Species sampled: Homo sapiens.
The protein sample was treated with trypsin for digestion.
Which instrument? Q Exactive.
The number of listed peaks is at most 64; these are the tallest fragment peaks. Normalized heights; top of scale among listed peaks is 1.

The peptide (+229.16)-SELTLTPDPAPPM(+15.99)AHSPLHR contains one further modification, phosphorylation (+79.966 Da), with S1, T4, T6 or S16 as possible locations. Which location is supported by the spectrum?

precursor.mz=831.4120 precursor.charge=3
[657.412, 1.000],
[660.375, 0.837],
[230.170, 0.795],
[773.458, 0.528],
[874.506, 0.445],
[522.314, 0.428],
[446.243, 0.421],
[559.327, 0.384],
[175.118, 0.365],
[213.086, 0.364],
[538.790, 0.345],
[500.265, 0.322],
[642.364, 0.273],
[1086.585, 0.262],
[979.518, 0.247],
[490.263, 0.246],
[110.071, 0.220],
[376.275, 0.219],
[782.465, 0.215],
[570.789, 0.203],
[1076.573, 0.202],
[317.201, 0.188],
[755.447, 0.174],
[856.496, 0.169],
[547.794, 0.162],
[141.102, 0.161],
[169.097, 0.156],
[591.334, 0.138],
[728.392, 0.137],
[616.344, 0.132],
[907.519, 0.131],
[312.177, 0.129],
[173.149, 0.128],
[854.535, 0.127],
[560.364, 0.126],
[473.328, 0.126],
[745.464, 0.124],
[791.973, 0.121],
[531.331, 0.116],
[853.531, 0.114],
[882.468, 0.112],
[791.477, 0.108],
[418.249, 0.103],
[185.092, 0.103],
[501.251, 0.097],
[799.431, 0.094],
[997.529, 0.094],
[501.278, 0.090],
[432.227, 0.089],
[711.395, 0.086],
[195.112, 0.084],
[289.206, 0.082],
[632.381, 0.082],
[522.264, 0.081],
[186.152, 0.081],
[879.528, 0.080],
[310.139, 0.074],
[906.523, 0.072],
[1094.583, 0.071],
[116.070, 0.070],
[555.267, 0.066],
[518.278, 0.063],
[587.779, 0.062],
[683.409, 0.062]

The modification is assigned to S16: (+229.16)-SELTLTPDPAPPM(+15.99)AHS(+79.97)PLHR. Localization to S16 is in line with b6 at 874.506 and b8 at 1086.585; localization to T6 is not. The ions b4 at 660.375, b5 at 773.458 and b6 at 874.506 fit S16 and not T4. Placement on S16 fits b4 at 660.375, b5 at 773.458 and b6 at 874.506; placement on S1 does not.

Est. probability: 0.99
Assigned peaks: 175.118 [y1]; 312.177 [y2]; 522.314 [y4]; 317.201 [b1]; 446.243 [b2]; 559.327 [b3]; 660.375 [b4]; 773.458 [b5]; 874.506 [b6]; 1086.585 [b8]; 591.334 [y5-H3PO4]; 728.392 [y6-H3PO4]; 799.431 [y7-H3PO4]; 522.264 [y9-H3PO4++]; 570.789 [y10-H3PO4++]; 642.364 [b4-H2O]; 755.447 [b5-H2O]; 856.496 [b6-H2O]; 289.206 [a1]; 418.249 [a2]; 531.331 [a3]; 632.381 [a4]; 745.464 [a5]; 141.102 [int PA-CO]; 169.097 [int PA]; 185.092 [int PD-CO]; 195.112 [int PP]; 213.086 [int PD]; 310.139 [int PDP]; 110.071 [imm. H]; 230.170 [intact tag]